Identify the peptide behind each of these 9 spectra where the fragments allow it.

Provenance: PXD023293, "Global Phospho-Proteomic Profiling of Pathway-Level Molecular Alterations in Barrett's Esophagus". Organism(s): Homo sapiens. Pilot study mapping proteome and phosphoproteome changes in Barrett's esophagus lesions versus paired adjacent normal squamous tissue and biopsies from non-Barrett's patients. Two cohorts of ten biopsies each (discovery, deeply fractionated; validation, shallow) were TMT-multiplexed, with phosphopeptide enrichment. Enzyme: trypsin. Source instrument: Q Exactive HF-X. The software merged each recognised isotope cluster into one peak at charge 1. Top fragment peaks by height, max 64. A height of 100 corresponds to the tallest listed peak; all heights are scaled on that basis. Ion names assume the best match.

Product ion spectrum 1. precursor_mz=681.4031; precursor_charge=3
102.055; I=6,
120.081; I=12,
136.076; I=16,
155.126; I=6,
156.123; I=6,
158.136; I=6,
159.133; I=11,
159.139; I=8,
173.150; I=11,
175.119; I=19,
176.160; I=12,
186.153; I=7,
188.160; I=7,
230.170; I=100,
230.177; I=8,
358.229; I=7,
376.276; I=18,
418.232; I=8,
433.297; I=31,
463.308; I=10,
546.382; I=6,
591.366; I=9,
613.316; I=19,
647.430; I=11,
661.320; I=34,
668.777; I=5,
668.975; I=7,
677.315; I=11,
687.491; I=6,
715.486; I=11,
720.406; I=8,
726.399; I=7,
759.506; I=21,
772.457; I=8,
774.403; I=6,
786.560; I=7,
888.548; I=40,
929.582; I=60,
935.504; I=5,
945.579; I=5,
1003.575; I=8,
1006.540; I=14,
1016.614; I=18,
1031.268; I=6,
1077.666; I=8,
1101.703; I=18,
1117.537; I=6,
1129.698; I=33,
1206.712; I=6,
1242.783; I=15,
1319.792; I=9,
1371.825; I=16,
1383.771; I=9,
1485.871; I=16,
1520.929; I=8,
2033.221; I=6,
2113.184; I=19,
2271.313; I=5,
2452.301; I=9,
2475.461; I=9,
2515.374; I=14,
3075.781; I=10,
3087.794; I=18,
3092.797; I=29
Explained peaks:
mz,ion
102.06,Imm-E
120.08,Imm-F
136.08,Imm-Y
230.17,tag ion
376.28,y1
433.30,y2
546.38,y3
647.43,y4
935.50,b6
1006.54,b7
Candidate peptides: {"K[TMT6plex]DFVSEAYLITLGK[TMT6plex]": "35%", "K[TMT6plex]DFVSEAYLLTLGK[TMT6plex]": "35%", "[TMT6plex]-KDFVSEAYLITLGK[TMT6plex]": "15%"}

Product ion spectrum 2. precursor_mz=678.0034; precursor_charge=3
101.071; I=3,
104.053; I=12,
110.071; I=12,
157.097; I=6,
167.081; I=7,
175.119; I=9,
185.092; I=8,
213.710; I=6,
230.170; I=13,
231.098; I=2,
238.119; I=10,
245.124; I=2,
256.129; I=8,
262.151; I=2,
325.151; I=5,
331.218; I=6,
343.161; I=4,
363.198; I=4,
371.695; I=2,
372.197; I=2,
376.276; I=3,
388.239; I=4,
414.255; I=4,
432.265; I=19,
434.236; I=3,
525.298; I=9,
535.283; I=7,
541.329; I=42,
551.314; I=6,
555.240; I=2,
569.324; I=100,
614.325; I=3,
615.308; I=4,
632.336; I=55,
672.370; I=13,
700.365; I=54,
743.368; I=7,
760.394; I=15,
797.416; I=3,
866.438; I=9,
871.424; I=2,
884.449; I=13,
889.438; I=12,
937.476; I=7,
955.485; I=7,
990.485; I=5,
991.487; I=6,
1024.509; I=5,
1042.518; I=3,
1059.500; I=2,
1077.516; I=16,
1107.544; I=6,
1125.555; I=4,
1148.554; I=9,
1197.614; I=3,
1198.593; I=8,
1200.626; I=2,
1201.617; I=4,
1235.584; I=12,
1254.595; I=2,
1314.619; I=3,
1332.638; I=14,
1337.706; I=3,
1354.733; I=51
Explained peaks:
mz,ion
101.07,Imm-Q
104.05,Imm-M
110.07,Imm-H
157.10,PS-CO internal
167.08,PS-H2O internal
175.12,y1
185.09,PS internal
230.17,tag ion
231.10,TE internal
238.12,PSA-H2O internal
245.12,y2-NH3
256.13,PSA internal
262.15,y2
331.22,b1
343.16,PSAS internal
363.20,y3
371.70,y7-H2O²⁺
414.26,b2-H2O
432.27,b2
434.24,y4
535.28,y5
541.33,a3
551.31,b3-H2O
569.32,b3
614.33,y6-H2O
615.31,y6-NH3
632.34,y6
672.37,a4
700.37,b4
743.37,y7-NH3
760.39,y7
797.42,b5
866.44,b6-H2O
871.42,y8-H2O
884.45,b6
889.44,y8
937.48,b7-H2O
955.49,b7
990.49,y9
1024.51,b8-H2O
1042.52,b8
1059.50,y10-H2O
1077.52,y10
1125.56,b9-H2O
1148.55,y11
1235.58,y12
1254.60,b10-H2O
1314.62,y13-H2O
1332.64,y13
Candidate peptides: {"[TMT6plex]-TTHMPSASTEQPTATSR": "99%"}

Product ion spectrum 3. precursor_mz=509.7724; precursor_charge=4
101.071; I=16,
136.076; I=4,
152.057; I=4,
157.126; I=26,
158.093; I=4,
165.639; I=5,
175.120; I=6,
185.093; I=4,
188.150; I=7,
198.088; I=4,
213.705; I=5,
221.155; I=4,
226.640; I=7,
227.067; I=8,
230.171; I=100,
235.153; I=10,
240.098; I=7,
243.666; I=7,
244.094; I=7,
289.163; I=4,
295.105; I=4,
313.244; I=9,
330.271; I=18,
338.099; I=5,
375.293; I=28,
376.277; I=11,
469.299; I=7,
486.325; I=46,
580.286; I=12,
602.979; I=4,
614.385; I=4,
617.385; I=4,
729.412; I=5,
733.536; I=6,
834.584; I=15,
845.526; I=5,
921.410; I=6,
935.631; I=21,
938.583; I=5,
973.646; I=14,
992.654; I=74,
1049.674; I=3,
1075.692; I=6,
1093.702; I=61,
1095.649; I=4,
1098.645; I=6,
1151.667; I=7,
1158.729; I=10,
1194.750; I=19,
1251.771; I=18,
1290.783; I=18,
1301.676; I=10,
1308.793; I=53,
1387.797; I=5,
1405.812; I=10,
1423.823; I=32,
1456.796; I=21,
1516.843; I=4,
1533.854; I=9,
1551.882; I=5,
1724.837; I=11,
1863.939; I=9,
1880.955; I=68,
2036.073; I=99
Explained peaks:
mz,ion
101.07,Imm-Q
136.08,Imm-Y
158.09,y1-NH3
175.12,y1
230.17,tag ion
289.16,y3
580.29,y5
845.53,b4
921.41,y8
1098.65,b6-NH3
1456.80,b9
2036.07,precursor
Candidate peptides: {"[TMT6plex]-GSNK[TMT6plex]NRPEDYQGGR": "75%"}

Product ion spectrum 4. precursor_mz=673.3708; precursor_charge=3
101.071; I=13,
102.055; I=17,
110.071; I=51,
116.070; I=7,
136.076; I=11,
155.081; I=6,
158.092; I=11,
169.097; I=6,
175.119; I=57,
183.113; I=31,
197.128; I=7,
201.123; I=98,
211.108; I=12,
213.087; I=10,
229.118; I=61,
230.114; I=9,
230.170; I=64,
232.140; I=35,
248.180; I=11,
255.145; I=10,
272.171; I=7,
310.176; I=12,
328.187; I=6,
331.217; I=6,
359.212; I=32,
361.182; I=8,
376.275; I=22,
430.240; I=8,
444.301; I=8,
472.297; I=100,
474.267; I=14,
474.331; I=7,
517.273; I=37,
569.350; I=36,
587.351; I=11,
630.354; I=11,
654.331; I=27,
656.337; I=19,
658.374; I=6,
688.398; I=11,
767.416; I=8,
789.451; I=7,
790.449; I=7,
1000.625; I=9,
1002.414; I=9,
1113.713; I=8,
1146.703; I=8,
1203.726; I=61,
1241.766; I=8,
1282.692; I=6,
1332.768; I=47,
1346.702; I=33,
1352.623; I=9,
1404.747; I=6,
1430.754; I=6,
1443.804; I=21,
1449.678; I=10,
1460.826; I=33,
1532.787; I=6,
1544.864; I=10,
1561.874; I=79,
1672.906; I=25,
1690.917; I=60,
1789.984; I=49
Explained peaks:
mz,ion
101.07,Imm-Q
102.06,a1
158.09,y1-NH3
175.12,y1
201.12,a2
211.11,b2-H2O
229.12,b2
230.11,TQ internal
230.17,tag ion
232.14,y2
310.18,b3-H2O
328.19,b3
361.18,y3
474.27,y4
587.35,y5
630.35,y15³⁺
658.37,y10-NH3²⁺
688.40,y6
789.45,y7
1146.70,y8
1203.73,y9
1332.77,y10
1443.80,y11-NH3
1460.83,y11
1561.87,y12
1672.91,y13-H2O
1690.92,y13
1789.98,y14
Candidate peptides: {"EVVETQEGK[TMT6plex]TTIIEGR": "99%"}

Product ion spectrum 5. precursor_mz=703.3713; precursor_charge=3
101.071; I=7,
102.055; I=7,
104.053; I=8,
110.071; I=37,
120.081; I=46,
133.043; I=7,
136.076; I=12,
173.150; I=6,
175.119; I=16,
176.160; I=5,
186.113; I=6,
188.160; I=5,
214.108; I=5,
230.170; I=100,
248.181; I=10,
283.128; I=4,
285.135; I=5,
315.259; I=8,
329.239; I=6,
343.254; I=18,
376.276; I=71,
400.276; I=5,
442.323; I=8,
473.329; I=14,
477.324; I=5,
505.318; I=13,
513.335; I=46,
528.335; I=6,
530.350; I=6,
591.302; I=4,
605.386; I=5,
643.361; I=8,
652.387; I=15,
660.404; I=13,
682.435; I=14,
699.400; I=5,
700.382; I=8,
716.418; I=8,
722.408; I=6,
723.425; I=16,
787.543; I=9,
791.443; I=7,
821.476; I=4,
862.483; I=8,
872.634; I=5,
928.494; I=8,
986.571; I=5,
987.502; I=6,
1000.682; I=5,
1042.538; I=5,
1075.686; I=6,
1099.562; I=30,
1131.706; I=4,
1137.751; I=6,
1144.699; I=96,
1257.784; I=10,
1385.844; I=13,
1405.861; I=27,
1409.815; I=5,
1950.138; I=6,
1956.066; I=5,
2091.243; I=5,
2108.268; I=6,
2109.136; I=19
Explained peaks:
mz,ion
101.07,Imm-Q
104.05,Imm-M
110.07,Imm-H
120.08,Imm-F
230.17,tag ion
315.26,a1
343.25,b1
376.28,y1
400.28,b2
513.34,y2
528.34,b3
643.36,b4
660.40,y3
700.38,b5
791.44,y4
862.48,y5
928.49,b7
1042.54,b8
1099.56,b9
Candidate peptides: {"[TMT6plex]-LGQN[Deamidated]GLDNGFAMFHK[TMT6plex]": "95%"}

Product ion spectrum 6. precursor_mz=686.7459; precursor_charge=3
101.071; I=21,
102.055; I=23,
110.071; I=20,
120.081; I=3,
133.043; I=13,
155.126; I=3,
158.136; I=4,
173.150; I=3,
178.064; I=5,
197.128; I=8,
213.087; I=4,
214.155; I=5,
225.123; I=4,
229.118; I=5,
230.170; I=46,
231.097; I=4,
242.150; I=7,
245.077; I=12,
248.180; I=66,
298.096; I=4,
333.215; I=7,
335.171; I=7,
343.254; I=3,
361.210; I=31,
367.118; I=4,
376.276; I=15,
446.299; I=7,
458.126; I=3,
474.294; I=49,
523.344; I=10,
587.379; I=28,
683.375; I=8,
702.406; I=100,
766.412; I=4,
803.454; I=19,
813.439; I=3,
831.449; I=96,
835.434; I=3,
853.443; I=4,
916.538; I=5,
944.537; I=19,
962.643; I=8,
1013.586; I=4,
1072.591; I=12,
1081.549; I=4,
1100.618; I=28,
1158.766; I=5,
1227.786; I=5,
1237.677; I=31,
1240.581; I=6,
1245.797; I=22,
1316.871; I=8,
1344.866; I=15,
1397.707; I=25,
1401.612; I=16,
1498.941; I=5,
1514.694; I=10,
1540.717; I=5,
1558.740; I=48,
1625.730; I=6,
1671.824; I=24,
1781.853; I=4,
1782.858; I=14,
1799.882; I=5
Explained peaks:
mz,ion
102.06,y1-H2O
230.17,tag ion
231.10,y2-H2O
343.25,b1
587.38,b3-H2O
813.44,y8
962.64,b4
1158.77,b6
1227.79,b7-H2O
1245.80,b7
1316.87,a8
1344.87,b8
1498.94,b10
Candidate peptides: {"[TMT6plex]-IVYK[TMT6plex]PVSVPGPTLET": "80%"}

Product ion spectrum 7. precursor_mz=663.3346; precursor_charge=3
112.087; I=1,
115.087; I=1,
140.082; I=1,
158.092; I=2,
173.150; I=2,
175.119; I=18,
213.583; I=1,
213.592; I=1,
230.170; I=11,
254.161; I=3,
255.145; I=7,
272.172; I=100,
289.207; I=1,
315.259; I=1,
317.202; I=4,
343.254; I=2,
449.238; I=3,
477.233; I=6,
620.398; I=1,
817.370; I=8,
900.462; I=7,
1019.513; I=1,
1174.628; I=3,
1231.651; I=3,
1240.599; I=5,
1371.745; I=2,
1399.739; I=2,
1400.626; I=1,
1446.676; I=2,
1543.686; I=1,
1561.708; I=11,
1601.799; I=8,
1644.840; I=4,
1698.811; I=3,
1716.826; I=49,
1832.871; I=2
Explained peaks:
mz,ion
112.09,Imm-R-NH3
158.09,y1-NH3
175.12,y1
230.17,tag ion
254.16,y2-H2O
255.15,y2-NH3
272.17,y2
289.21,a1
317.20,b1
449.24,a2
477.23,b2
817.37,b6
1174.63,b7
1231.65,b8
1371.75,a10
1399.74,b10
1601.80,b12
1698.81,b13-H2O
1716.83,b13
Candidate peptides: {"[TMT6plex]-SC[Carbamidomethyl]PGADK[TMT6plex]GPASDDPR": "99%"}

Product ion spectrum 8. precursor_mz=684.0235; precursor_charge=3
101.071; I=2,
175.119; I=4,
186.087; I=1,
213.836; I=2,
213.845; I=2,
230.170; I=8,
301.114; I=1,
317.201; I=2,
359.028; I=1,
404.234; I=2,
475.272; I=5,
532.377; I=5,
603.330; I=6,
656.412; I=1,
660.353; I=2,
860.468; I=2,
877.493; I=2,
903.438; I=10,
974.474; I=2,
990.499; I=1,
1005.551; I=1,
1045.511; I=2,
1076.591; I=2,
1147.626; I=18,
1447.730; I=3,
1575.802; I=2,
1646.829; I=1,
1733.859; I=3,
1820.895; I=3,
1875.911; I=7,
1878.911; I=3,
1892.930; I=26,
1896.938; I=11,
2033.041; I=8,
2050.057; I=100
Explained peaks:
mz,ion
101.07,Imm-Q
175.12,y1
230.17,tag ion
301.11,GQD internal
317.20,b1
404.23,b2
475.27,b3
532.38,y2
603.33,b4
660.35,b5
860.47,y5-NH3
877.49,y5
903.44,b7
974.47,b8
1005.55,y6
1045.51,b9
1076.59,y7
1147.63,y8
1447.73,y11
1575.80,y12
1646.83,y13
1733.86,y14
2050.06,precursor
Candidate peptides: {"[TMT6plex]-SSAQGQDAAQSEEK[TMT6plex]R": "99%"}

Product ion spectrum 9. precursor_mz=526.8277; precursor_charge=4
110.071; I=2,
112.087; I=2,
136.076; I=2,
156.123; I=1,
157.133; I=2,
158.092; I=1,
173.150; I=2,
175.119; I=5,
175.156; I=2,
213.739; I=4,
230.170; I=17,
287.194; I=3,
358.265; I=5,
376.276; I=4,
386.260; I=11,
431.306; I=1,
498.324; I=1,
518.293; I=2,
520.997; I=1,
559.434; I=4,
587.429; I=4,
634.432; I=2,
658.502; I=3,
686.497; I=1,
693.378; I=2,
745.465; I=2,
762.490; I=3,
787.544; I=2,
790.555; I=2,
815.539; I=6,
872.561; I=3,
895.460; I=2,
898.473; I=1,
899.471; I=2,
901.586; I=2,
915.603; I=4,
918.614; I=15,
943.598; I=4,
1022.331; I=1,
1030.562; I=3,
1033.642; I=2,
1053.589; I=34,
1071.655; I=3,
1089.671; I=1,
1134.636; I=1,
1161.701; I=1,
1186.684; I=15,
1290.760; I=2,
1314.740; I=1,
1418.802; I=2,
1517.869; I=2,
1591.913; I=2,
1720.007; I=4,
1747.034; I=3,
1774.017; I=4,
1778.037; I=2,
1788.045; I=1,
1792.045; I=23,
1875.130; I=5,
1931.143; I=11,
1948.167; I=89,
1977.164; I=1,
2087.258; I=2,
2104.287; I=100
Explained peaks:
mz,ion
230.17,tag ion
358.27,y1-H2O
376.28,y1
559.43,a1
587.43,b1
658.50,a2
686.50,b2
787.54,a3
790.56,y3
815.54,b3
872.56,b4
901.59,y4-NH3
915.60,a5
918.61,y4
943.60,b5
1033.64,y5
1071.66,b6
1161.70,y6
1186.68,b7
1314.74,b8
1418.80,y9
1517.87,y10
2104.29,precursor
Candidate peptides: {"[TMT6plex]-K[TMT6plex]VEGAQN[Deamidated]QGK[TMT6plex]K[TMT6plex]": "99%"}